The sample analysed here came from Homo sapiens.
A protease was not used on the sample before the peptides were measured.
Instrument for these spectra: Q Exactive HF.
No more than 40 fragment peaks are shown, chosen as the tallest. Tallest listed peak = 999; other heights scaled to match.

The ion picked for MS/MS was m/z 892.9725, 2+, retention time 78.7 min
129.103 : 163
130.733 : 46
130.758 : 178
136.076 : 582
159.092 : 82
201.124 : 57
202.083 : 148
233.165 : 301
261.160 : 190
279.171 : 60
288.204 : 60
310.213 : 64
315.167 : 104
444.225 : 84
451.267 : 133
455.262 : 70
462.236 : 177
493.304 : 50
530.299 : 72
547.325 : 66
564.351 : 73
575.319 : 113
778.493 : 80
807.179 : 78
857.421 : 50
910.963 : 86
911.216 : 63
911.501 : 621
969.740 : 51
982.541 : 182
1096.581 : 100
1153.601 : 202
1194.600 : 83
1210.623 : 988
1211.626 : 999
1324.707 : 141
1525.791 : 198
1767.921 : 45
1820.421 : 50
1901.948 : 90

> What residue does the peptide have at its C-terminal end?
It is leucine or isoleucine (L/I).

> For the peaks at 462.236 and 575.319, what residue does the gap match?
The peaks are 113.083 apart, matching leucine or isoleucine (L/I) with residue mass 113.084.

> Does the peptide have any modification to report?
No, nothing to report.

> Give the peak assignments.
y2: 288.20
y3: 451.27
y4: 564.35
y7: 911.50
y8: 982.54
y9: 1096.58
y10: 1153.60
y11: 1210.62
b2: 261.16
b4: 462.24
b5: 575.32
y4-NH3: 547.33
b4-H2O: 444.23
b9-NH3: 857.42
a2: 233.17
int. IS: 201.12
int. SN: 202.08
int. ISN: 315.17
imm. Y: 136.08
y11 13C: 1211.63

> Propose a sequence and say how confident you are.
FISNIGGNAPSYIYRL
Certainty: firm

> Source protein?
Translation initiation factor eIF2B subunit beta (EIF2B2, P49770), residues 324 to 339.